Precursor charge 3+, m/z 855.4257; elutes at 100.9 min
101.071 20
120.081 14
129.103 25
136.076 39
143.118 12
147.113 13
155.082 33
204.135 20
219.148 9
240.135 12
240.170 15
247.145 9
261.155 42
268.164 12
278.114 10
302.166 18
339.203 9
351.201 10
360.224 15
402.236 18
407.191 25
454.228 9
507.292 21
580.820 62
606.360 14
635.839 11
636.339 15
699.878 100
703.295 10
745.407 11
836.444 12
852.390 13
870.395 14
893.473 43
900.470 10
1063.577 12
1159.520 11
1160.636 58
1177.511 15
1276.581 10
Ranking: unassigned

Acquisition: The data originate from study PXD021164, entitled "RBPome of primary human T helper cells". The sample derives from Homo sapiens. Sample conditions: material: CD4+ T helper cells (TH0 culture); treatment: UV crosslinking; extract: oligo-dT RNA interactome capture eluate, RNase treated. Protease used: trypsin. Spectra from Q Exactive HF, fragmentation method HCD.